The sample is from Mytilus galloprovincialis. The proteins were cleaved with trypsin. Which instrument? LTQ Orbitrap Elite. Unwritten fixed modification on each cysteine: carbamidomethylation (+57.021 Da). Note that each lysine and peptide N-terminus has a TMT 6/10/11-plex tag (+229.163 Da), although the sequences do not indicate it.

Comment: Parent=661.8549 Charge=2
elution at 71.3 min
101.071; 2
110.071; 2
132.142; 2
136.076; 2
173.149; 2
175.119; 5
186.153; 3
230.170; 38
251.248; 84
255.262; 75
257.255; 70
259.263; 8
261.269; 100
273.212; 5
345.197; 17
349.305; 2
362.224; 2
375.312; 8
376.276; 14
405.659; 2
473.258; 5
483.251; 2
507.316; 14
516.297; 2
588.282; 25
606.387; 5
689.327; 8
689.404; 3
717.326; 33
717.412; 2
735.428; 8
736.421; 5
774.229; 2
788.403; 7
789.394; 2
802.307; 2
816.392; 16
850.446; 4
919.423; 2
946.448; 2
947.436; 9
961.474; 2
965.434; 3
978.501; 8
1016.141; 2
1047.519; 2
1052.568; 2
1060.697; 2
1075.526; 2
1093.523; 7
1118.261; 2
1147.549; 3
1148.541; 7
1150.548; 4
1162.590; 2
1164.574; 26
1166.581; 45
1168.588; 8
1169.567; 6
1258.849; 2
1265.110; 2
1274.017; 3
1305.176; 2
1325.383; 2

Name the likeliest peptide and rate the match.
DQDEVMK 0.99

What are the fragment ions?
Imm-Q 101.07
cleaved tag 230.17
b1 345.20
y1 376.28
b2 473.26
y2 507.32
b3 588.28
y3 606.39
a4 689.33
b4 717.33
y4-H2O 717.41
y4 735.43
a5 788.40
b5 816.39
b6 947.44